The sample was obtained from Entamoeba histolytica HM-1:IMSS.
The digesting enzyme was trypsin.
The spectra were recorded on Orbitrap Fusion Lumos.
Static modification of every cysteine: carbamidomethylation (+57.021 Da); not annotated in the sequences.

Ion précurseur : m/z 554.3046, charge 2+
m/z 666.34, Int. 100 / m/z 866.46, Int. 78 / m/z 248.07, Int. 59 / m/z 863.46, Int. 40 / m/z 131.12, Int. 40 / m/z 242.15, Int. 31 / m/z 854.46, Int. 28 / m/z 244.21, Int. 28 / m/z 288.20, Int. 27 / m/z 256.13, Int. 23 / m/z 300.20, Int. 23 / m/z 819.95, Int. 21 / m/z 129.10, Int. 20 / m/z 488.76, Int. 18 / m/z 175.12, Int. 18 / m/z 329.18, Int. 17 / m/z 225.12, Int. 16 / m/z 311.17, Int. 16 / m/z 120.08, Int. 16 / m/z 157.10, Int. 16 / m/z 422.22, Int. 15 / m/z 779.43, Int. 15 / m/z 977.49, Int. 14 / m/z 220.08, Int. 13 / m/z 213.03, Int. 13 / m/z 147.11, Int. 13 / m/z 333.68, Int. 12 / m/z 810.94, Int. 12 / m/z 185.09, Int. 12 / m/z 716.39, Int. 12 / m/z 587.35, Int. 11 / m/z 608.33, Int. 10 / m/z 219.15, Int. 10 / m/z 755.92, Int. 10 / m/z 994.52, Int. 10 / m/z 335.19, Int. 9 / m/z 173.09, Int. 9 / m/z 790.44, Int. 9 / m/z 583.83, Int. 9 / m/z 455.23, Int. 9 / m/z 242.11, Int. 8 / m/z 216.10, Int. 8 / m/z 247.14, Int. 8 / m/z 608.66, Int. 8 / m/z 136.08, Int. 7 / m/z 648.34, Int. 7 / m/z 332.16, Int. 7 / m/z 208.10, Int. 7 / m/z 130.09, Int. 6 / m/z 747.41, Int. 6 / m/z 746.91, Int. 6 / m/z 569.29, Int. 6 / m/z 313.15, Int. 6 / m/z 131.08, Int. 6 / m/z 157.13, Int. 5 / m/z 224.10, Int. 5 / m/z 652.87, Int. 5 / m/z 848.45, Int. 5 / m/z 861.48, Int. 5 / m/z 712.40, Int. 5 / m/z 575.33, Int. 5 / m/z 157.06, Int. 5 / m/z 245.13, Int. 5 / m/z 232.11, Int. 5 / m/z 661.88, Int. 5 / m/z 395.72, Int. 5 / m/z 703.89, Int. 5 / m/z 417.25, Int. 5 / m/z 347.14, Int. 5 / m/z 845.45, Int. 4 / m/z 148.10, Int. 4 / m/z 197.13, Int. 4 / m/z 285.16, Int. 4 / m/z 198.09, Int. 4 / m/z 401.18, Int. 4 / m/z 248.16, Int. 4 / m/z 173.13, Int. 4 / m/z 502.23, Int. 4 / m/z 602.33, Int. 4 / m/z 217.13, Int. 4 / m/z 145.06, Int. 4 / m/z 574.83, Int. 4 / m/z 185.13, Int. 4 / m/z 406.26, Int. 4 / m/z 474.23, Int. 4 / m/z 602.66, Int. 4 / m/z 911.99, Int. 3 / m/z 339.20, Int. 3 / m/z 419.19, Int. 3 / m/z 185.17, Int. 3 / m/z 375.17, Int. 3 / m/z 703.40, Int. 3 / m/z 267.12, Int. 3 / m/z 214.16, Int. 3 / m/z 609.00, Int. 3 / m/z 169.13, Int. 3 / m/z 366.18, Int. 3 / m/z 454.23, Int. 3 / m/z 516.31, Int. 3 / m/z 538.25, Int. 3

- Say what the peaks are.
  120.08 → immonium F
129.10 → y1-18
130.09 → y1-17
147.11 → y1
214.16 → a2
225.12 → b2-17
242.15 → b2
248.16 → y2
311.17 → b3-18
329.18 → b3
332.16 → internal PFS
333.68 → y6^2
335.19 → y3
419.19 → internal PFSS
422.22 → y4
488.76 → y9-18^2
569.29 → y5
648.34 → y6-18
666.34 → y6
779.43 → y7
848.45 → y8-18
866.46 → y8
977.49 → y9-17
994.52 → y9

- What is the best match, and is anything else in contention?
  #1 IQSLPFSSTK (secure)

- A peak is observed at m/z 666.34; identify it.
  m/z 666.34 corresponds to y6, i.e. the last 6 residues (PFSSTK), charge 1+.

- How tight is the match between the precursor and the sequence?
  Calculated m/z: 554.3059; error: -2.3 ppm.

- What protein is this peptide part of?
  Nuclear transport factor 2 (EHI_182470, C4LVA2), residues 55 to 64.